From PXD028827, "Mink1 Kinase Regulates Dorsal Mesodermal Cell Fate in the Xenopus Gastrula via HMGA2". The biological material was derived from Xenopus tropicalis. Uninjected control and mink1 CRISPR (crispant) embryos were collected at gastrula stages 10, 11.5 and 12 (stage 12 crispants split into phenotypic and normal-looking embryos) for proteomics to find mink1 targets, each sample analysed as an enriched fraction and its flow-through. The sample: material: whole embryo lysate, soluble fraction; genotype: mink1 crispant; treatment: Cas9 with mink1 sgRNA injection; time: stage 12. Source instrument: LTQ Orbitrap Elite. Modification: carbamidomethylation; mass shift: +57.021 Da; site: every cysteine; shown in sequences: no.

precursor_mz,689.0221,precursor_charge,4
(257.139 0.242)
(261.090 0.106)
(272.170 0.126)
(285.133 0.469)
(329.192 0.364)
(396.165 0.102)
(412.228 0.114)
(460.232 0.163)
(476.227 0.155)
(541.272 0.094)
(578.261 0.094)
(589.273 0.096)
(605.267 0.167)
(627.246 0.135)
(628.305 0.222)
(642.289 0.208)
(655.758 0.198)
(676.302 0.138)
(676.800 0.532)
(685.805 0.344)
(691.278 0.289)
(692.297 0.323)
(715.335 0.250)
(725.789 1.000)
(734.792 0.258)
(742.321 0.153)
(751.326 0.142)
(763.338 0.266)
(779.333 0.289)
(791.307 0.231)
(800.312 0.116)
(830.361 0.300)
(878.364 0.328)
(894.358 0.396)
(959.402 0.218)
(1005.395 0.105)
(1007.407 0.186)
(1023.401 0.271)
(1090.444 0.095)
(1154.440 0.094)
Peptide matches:
1. HFESTGRAS[Phospho]AEGASMMEDSSEM[Oxidation]GPR | 45%
2. HFES[Phospho]TGRASAEGASMMEDSSEM[Oxidation]GPR | 40%
3. HFEST[Phospho]GRASAEGASMMEDSSEM[Oxidation]GPR | 10%
Measured neutral mass: 2752.059 Da
Assigned peaks (first sequence):
(257.139 0.242) (a2+)
(261.090 0.106) (internal-ME)
(272.170 0.126) (y2+)
(285.133 0.469) (b2+)
(329.192 0.364) (y3+)
(396.165 0.102) (b3-H2O+)
(412.228 0.114) (y4-CH4SO+)
(460.232 0.163) (n/a)
(476.227 0.155) (y4+)
(541.272 0.094) (y5-CH4SO+)
(578.261 0.094) (b11-H3PO4++)
(589.273 0.096) (n/a)
(605.267 0.167) (y5+)
(627.246 0.135) (b11++)
(628.305 0.222) (y6-CH4SO+)
(642.289 0.208) (b13-H3PO4++)
(655.758 0.198) (b12++)
(676.302 0.138) (n/a)
(676.800 0.532) (n/a)
(685.805 0.344) (b14-H3PO4++)
(691.278 0.289) (b13++)
(692.297 0.323) (y6+)
(715.335 0.250) (y7-CH4SO+)
(725.789 1.000) (b14-H2O++)
(734.792 0.258) (b14++)
(742.321 0.153) (n/a)
(751.326 0.142) (b15-H3PO4++)
(763.338 0.266) (n/a)
(779.333 0.289) (y7+)
(791.307 0.231) (b15-H2O++)
(800.312 0.116) (b15++)
(830.361 0.300) (y8-CH4SO+)
(878.364 0.328) (n/a)
(894.358 0.396) (y8+)
(959.402 0.218) (y9-CH4SO+)
(1005.395 0.105) (y9-H2O+)
(1007.407 0.186) (n/a)
(1023.401 0.271) (y9+)
(1090.444 0.095) (y10-CH4SO+)
(1154.440 0.094) (y10+)